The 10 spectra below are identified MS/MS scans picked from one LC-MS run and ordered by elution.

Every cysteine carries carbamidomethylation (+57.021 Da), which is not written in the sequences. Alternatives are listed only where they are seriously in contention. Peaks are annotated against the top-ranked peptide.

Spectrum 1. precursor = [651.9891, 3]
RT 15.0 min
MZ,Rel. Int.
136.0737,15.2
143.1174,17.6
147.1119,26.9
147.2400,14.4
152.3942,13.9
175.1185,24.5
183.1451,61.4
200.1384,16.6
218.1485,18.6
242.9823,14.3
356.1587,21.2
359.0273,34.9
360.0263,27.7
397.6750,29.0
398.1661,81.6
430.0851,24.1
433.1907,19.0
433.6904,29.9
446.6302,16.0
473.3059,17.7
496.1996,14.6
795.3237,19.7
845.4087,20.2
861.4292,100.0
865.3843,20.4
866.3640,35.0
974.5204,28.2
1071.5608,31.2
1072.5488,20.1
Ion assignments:
147.1119 → y1
200.1384 → y2-H2O
218.1485 → y2
397.6750 → b8-H2O++
398.1661 → b8-NH3++
433.1907 → b9-H2O++
473.3059 → y5
795.3237 → b8-NH3
861.4292 → y9
865.3843 → b9-H2O
866.3640 → b9-NH3
1071.5608 → y11
Best candidate: QGHHSAHGAPLGTDDLAAAK (prob. 90%)

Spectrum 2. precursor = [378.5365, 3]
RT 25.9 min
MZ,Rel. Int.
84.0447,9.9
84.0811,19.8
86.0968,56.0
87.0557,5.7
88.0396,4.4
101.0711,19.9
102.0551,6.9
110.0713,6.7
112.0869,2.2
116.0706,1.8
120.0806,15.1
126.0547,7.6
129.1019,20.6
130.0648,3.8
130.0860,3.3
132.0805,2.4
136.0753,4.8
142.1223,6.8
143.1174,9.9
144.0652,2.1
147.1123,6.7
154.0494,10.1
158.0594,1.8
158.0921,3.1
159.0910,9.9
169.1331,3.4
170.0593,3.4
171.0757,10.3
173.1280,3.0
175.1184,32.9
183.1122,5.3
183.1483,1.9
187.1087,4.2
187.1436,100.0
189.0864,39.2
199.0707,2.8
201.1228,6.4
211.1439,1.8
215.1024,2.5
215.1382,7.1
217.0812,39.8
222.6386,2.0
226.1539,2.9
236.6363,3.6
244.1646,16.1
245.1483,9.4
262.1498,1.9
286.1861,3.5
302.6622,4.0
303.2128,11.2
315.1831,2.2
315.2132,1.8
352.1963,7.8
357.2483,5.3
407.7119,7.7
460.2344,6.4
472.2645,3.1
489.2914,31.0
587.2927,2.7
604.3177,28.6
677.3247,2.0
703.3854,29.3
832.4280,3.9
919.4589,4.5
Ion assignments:
84.0447 → imm E-H2O
84.0811 → imm K-NH3
86.0968 → imm L/I
88.0396 → imm D
102.0551 → imm E
112.0869 → imm R-NH3
158.0921 → y1-NH3
159.0910 → imm W
173.1280 → int(LS-CO)
175.1184 → y1
183.1122 → int(LS-H2O)
187.1087 → int(VD-CO)
187.1436 → a2
189.0864 → int(SE-CO)
199.0707 → int(SE-H2O)
201.1228 → int(LS)
215.1024 → int(VD)
215.1382 → b2
217.0812 → int(SE)
236.6363 → y3-NH3++
245.1483 → y3++
286.1861 → y2-NH3
302.6622 → y4++
303.2128 → y2
315.1831 → int(WK)
352.1963 → y5++
407.7119 → y6-H2O++
460.2344 → y7++
472.2645 → y3-NH3
489.2914 → y3
587.2927 → y4-NH3
604.3177 → y4
703.3854 → y5
832.4280 → y6
919.4589 → y7
Best candidate: TLSEVDWKR (prob. 99%)

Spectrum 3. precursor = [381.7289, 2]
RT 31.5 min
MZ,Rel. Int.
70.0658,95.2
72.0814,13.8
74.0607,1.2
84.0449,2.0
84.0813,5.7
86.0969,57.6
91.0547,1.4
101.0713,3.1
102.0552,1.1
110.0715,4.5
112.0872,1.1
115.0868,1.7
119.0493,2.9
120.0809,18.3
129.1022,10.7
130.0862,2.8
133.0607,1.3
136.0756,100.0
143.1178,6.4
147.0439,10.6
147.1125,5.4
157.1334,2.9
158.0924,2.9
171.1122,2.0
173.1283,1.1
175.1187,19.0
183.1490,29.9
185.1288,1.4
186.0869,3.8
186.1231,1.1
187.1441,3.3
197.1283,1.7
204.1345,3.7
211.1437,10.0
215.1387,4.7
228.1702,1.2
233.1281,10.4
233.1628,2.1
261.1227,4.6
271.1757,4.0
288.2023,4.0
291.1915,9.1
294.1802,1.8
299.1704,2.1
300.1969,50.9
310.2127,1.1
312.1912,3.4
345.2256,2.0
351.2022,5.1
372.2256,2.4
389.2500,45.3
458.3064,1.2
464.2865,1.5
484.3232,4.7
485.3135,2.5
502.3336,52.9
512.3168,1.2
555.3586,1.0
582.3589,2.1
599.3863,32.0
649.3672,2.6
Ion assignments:
84.0813 → imm K-NH3
86.0969 → imm L/I
120.0809 → imm F
129.1022 → y1-H2O
130.0862 → y1-NH3
147.1125 → y1
271.1757 → a3
294.1802 → y2
299.1704 → b3
351.2022 → y3
464.2865 → y4
649.3672 → y6
Best candidate: LNAIGFK (prob. 90%)

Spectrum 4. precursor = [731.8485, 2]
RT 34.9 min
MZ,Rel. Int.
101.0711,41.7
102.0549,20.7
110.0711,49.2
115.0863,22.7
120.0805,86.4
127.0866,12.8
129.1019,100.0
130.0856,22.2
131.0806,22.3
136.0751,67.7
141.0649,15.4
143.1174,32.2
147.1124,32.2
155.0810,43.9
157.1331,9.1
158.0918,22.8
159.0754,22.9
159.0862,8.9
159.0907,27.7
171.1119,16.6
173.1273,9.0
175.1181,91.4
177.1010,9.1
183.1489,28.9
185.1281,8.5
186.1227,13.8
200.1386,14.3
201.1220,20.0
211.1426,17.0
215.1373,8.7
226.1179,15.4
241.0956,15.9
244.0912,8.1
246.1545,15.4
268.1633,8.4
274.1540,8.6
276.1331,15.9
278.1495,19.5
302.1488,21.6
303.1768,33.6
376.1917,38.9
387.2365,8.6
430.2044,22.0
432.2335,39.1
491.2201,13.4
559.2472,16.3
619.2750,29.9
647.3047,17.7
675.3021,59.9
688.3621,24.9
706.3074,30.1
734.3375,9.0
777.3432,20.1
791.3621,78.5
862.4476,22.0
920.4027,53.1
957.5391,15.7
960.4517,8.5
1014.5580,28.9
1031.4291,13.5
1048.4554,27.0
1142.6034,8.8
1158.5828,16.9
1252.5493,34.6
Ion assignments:
101.0711 → imm Q
102.0549 → imm E
120.0805 → imm F
158.0918 → y1-NH3
175.1181 → y1
183.1489 → a2
211.1426 → b2
268.1633 → b3
302.1488 → int(PGF)
376.1917 → y3
430.2044 → int(PGFQ)
491.2201 → y4
559.2472 → int(PGFQE)
647.3047 → y6
675.3021 → y13++
734.3375 → y7
791.3621 → y8
920.4027 → y9
1031.4291 → y10-NH3
1048.4554 → y10
1252.5493 → y12
Best candidate: LPGFQEGSGVDSNR (prob. 99%)
Likely also present: LAWHASGTFDQSDASGGSDGAR (3+, m/z 731.66): b2 185.1281, y2 246.1545, y3 303.1768, y7 619.2750, y8 706.3074, y9 777.3432

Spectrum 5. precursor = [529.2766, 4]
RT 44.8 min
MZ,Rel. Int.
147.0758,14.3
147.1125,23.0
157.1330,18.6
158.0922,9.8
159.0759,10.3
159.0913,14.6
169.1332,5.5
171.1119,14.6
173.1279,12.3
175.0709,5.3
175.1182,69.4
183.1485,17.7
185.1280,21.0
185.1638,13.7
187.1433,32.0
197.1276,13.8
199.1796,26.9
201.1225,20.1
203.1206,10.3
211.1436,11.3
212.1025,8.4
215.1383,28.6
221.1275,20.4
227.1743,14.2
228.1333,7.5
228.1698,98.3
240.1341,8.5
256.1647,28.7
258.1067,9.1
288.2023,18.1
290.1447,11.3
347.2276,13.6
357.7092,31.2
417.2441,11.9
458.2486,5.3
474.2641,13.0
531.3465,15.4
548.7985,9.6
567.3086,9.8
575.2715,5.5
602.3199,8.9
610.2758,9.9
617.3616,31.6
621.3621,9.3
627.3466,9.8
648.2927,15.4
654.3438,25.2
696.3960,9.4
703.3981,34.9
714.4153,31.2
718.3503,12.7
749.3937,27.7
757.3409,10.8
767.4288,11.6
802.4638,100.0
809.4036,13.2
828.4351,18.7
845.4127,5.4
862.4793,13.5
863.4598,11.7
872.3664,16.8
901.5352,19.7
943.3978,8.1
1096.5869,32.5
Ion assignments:
147.0758 → a2
158.0922 → y1-NH3
175.0709 → b2
175.1182 → y1
258.1067 → b3-H2O
290.1447 → y2
474.2641 → y4
548.7985 → y9++
602.3199 → y5
749.3937 → y6
862.4793 → y7
863.4598 → y15++
1096.5869 → y9
Best candidate: SSTLAVDDKTPHLFQIADR (prob. 99%)

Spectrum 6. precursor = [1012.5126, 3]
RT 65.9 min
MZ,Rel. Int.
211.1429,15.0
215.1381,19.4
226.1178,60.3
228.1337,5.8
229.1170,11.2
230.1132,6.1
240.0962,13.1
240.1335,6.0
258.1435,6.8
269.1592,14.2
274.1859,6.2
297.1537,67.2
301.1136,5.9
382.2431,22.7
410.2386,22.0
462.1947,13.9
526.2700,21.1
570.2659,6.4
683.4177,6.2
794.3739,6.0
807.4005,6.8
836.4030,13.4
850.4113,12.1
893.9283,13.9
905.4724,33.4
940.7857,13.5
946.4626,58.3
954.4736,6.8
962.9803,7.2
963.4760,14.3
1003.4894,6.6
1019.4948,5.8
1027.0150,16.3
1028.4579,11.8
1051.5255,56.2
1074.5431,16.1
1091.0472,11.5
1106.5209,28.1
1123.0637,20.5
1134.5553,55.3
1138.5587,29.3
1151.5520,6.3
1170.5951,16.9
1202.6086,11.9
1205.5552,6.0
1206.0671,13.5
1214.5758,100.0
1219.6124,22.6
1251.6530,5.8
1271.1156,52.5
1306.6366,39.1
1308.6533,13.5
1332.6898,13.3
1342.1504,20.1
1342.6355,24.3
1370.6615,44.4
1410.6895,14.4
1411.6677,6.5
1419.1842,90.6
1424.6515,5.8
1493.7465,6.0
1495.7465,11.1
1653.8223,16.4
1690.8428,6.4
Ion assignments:
226.1178 → int(PGA)
240.1335 → int(GLS-H2O)
258.1435 → int(GLS)
297.1537 → int(PGAA)
410.2386 → int(PGAAL)
526.2700 → y9++
570.2659 → int(PGAALC)
807.4005 → y7
905.4724 → y16++
946.4626 → y26+++
954.4736 → y8
962.9803 → y17++
963.4760 → y17++ isotope
1027.0150 → y18++
1051.5255 → y9
1091.0472 → y19++
1134.5553 → y20++
1138.5587 → y10
1205.5552 → y21-H2O++
1206.0671 → y21-NH3++
1214.5758 → y21++
1251.6530 → y11
1271.1156 → y22++
1306.6366 → y23++
1308.6533 → y12
1342.1504 → y24++
1370.6615 → y25++
1410.6895 → y26-NH3++
1419.1842 → y26++
1653.8223 → y15
Best candidate: VVPGAALCSQQDRPFTGLSPFGNNFLSR (prob. 99%)

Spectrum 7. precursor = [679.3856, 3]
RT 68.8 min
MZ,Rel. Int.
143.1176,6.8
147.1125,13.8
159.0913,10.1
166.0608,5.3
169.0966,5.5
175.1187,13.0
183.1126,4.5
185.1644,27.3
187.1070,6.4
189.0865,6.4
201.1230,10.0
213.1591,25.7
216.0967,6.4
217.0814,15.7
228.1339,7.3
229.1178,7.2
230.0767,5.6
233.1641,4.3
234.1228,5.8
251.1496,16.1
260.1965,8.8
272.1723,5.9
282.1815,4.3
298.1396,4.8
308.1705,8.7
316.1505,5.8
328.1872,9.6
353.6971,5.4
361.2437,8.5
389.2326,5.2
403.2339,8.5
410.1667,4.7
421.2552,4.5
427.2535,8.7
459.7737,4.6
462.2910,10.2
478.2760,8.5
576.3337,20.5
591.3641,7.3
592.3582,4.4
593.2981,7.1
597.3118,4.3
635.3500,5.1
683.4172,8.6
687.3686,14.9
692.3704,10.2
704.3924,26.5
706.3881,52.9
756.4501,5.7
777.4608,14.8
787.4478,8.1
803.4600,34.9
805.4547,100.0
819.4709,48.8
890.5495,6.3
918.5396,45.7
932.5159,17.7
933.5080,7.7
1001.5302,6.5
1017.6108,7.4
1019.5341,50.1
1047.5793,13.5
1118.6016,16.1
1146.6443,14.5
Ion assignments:
147.1125 → y1
169.0966 → int(VS-H2O)
187.1070 → int(VS)
189.0865 → int(SE-CO)
201.1230 → int(LD-CO)
216.0967 → int(NT)
217.0814 → int(SE)
228.1339 → int(VQ)
229.1178 → int(LD)
251.1496 → b2
260.1965 → y2
298.1396 → int(VSE-H2O)
308.1705 → b3
316.1505 → int(VSE)
328.1872 → int(LDV)
353.6971 → b7++
361.2437 → y3
403.2339 → b8++
421.2552 → b4
459.7737 → b9++
462.2910 → y4
478.2760 → b5
576.3337 → y5
591.3641 → b6
687.3686 → y6-NH3
704.3924 → y6
706.3881 → b7
777.4608 → a8
787.4478 → b8-H2O
803.4600 → y7
805.4547 → b8
890.5495 → a9
918.5396 → b9
1001.5302 → y9-H2O
1017.6108 → b10
1019.5341 → y9
1118.6016 → y10
Best candidate: IHGLGLDVLVSEVQNTTLK (prob. 99%)
Likely also present: VLVDIPASYLLR (2+, m/z 679.91): y1 175.1187, b2 213.1591, b4 427.2535, y7 819.4709, y9 1047.5793, y10 1146.6443

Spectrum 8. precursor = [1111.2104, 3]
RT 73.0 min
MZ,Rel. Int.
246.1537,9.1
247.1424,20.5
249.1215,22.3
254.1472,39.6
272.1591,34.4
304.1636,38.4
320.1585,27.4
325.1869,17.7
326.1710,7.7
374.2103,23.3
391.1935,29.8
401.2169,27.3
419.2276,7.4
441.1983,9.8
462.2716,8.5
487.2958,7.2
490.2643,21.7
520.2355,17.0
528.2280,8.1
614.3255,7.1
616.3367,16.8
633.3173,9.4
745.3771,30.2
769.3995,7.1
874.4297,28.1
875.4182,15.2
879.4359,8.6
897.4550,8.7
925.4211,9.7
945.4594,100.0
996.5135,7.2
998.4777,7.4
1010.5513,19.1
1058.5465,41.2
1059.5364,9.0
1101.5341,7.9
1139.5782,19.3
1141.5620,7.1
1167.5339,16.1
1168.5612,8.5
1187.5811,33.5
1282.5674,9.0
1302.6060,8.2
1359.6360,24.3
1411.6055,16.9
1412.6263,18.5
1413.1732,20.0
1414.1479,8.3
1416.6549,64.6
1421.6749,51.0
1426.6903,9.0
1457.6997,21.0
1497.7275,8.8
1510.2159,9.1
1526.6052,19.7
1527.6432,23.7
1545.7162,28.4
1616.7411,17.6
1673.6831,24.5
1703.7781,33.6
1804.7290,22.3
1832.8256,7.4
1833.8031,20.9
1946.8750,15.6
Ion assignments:
246.1537 → y2
249.1215 → int(TF)
254.1472 → b3-H2O
272.1591 → b3
320.1585 → int(TFA)
326.1710 → int(PVE)
374.2103 → y3
401.2169 → b4-H2O
419.2276 → b4
441.1983 → int(PVED)
462.2716 → a5
487.2958 → y4
490.2643 → b5
528.2280 → int(PVEDS)
616.3367 → y5
745.3771 → y6
874.4297 → y7
945.4594 → y8
1058.5465 → y9
1101.5341 → y20++
1187.5811 → y10
1302.6060 → y11
1359.6360 → y12
1413.1732 → y26-NH3++
1414.1479 → b27-H2O++
1416.6549 → y13
1421.6749 → y26++
1545.7162 → y14
1616.7411 → y15
1703.7781 → y16
1832.8256 → y17
Best candidate: AVTFAPVEDSLKQLESAEGGDEIAEEELQAR (prob. 99%)

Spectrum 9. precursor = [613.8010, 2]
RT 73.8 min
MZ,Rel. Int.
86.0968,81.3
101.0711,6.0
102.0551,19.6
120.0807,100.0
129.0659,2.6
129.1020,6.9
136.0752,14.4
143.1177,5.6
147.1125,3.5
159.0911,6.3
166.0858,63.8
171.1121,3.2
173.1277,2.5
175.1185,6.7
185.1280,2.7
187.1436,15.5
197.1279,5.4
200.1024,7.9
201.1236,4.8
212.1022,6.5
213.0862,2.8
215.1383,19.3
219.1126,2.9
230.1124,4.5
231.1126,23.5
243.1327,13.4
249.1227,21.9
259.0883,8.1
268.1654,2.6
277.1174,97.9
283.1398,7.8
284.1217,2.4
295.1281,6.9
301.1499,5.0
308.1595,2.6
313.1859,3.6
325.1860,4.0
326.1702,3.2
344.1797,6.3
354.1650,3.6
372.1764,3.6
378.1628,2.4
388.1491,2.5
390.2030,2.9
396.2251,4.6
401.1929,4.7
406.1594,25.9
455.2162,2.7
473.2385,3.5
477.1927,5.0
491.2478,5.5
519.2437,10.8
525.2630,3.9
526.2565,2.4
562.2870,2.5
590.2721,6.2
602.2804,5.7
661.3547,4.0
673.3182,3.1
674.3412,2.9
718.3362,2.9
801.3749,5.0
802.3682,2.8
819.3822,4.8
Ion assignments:
86.0968 → imm L/I
101.0711 → imm Q
102.0551 → imm E
120.0807 → imm F
166.0858 → y1
185.1280 → int(IA)
187.1436 → int(TL-CO)
197.1279 → int(TL-H2O)
200.1024 → int(AQ)
212.1022 → int(QT-H2O)
215.1383 → int(TL)
230.1124 → int(QT)
243.1327 → int(EI)
249.1227 → a2
277.1174 → b2
283.1398 → int(AQT-H2O)
295.1281 → y2
301.1499 → int(AQT)
313.1859 → int(IAQ)
326.1702 → int(TLE-H2O)
344.1797 → int(TLE)
354.1650 → int(EEI-H2O)
372.1764 → int(EEI)
378.1628 → a3
388.1491 → b3-H2O
390.2030 → y3-H2O
406.1594 → b3
491.2478 → y4-H2O
519.2437 → b4
718.3362 → b6
801.3749 → b7-H2O
819.3822 → b7
Best candidate: FEEIAQTLEF (prob. 99%)

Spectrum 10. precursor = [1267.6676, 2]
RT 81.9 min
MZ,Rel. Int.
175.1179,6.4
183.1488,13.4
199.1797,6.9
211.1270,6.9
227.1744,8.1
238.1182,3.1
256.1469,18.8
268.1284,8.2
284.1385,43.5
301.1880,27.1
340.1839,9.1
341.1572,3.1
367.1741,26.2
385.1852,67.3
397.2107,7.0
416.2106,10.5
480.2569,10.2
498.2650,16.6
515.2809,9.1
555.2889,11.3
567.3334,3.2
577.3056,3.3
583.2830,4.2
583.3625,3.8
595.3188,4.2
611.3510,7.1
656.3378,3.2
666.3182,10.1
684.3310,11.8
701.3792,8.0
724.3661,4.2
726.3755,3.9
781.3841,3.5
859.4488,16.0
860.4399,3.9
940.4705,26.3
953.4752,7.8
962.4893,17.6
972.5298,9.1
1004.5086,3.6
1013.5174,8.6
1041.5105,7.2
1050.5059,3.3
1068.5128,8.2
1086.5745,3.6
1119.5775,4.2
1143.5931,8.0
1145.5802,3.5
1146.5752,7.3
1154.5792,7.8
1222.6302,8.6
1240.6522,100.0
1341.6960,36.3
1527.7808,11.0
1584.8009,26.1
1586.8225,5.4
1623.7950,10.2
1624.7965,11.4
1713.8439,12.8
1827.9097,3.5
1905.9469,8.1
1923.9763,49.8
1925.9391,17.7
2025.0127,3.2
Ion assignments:
199.1797 → a2
227.1744 → b2
284.1385 → int(PW)
301.1880 → y3
340.1839 → int(PIE)
367.1741 → int(PWT-H2O)
385.1852 → int(PWT)
416.2106 → y4
515.2809 → y5
583.2830 → int(PIEGW)
595.3188 → int(PWTPI)
611.3510 → b5
684.3310 → int(PIEGWT)
701.3792 → y7
724.3661 → int(PWTPIE)
859.4488 → y9
953.4752 → y19-H2O++
962.4893 → y19++
972.5298 → y10
1004.5086 → y20-NH3++
1086.5745 → y11
1143.5931 → y12
1145.5802 → y22-H2O++
1154.5792 → y22++
1222.6302 → y13-H2O
1240.6522 → y13
1341.6960 → y14
1527.7808 → y15
1584.8009 → y16
1713.8439 → y17
1905.9469 → y19-H2O
1923.9763 → y19
2025.0127 → y20
Best candidate: LLPWTPIEGWTPGNLGTSVVDGPK (prob. 99%)

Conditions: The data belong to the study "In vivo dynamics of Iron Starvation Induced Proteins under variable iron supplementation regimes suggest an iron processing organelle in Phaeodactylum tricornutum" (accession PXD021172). Source organism: Phaeodactylum tricornutum. Sample conditions: material: cells. enzyme=trypsin. Data acquired on Q Exactive Plus.